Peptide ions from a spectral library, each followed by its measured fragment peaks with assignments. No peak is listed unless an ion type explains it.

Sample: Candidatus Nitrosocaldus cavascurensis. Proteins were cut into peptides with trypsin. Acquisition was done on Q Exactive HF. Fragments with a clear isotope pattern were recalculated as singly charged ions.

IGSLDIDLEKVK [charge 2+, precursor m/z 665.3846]
129.10/32 (y1-H2O)
130.09/12 (y1-NH3)
147.11/32 (y1)
171.11/36 (b2)
173.13/25 (int(SL-CO))
183.11/7 (int(SL-H2O))
201.12/37 (int(SL))
229.12/9 (int(LD))
240.13/27 (b3-H2O)
246.18/12 (y2)
258.14/46 (b3)
316.15/12 (int(SLD))
373.17/16 (int(GSLD))
374.28/18 (y3)
468.25/9 (b5-H2O)
486.26/18 (b5)
503.32/19 (y4)
616.40/20 (y5)
731.43/48 (y6)
844.51/43 (y7)
959.54/100 (y8)
1072.62/30 (y9)
1141.65/10 (y10-H2O)
1159.66/45 (y10)
1216.68/98 (y11)
Reliability: confident

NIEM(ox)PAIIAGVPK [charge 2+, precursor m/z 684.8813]
102.06/6 (imm E)
129.10/7 (y1-H2O)
141.10/6 (int(PA-CO))
147.11/3 (y1)
169.10/4 (int(PA))
200.14/100 (a2)
226.15/6 (y2-H2O)
228.13/42 (b2)
244.17/47 (y2)
259.07/11 (int(EM(ox)-H2O))
277.08/20 (int(EM(ox)))
282.18/11 (int(PAI))
339.17/4 (b3-H2O)
340.15/5 (b3-NH3)
357.18/26 (b3)
390.17/3 (int(IEM(ox)))
395.26/5 (int(PAII))
400.25/7 (y4)
466.30/4 (int(PAIIA))
471.29/15 (y5)
474.80/4 (y10-CH4SO 2+)
504.21/10 (b4)
506.79/4 (y10 2+)
523.32/17 (int(PAIIAG))
584.37/13 (y6)
652.88/5 (precursor-CH4SO 2+)
697.46/6 (y7)
785.38/4 (b7)
865.55/96 (y9)
898.46/6 (b8)
948.58/7 (y10-CH4SO)
1012.58/10 (y10)
1061.59/5 (b11-CH4SO)
1077.63/23 (y11-CH4SO)
1141.63/13 (y11)
Reliability: confident